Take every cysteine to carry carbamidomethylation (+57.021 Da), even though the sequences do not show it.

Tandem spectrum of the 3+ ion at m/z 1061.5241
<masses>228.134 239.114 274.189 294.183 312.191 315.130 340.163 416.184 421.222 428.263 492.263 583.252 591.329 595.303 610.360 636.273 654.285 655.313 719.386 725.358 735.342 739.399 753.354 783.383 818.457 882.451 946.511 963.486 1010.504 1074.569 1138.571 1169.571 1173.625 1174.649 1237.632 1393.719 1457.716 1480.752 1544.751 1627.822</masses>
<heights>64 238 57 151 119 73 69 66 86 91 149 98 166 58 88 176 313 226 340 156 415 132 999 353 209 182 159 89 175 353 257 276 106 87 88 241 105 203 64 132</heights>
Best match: THTQDAVPLTLGQEFSGYVQQVQYAM(+15.99)VR [firm, 99%]
Molecular formula: C140H216N38O45S
Calculated mass: 3181.5502 Da
Explained intensity: 90%
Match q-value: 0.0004
Protein match: Fumarate hydratase, mitochondrial (Fh, P97807)
Protein's organism: Mus musculus
Order taken from the database: T1-H2, Q4-D5, P8-L9, T10-F15, G17-Y18, V27-R28
Annotated peaks: 753.35 -> b7 | 735.34 -> b7-H2O | 1074.57 -> y9-CH4SO | 783.38 -> y6 | 719.39 -> y6-CH4SO | 654.29 -> b6 | 1138.57 -> y9 | 1393.72 -> y12-CH4SO | 239.11 -> b2 | 655.31 -> y5 | 818.46 -> y7-CH4SO | 1480.75 -> y13-CH4SO | 882.45 -> y7 | 636.27 -> b6-H2O | 1010.50 -> y8 | 591.33 -> y5-CH4SO | 946.51 -> y8-CH4SO | 725.36 -> a7 | 294.18 -> int. PLT-H2O | 492.26 -> y4 | 1627.82 -> y14-CH4SO | 312.19 -> int. PLT | 1457.72 -> y12 | 583.25 -> b5 | 428.26 -> y4-CH4SO | 963.49 -> b9 | 1237.63 -> y10 | 610.36 -> int. PLTLGQ | 421.22 -> y3 | 315.13 -> int. QDA | 340.16 -> b3 | 1544.75 -> y13 | 228.13 -> int. VQ | 274.19 -> y2

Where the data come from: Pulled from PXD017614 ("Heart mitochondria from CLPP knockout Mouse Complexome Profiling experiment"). This sample is of Mus musculus origin. The sample: material: heart mitochondria; extract: digitonin, BN-PAGE gel slices. The protein sample was treated with trypsin for digestion. The experiment used Q Exactive as its mass spectrometer. The peak lists were processed by MaxQuant, which moves fragments of known charge to their 1+ m/z.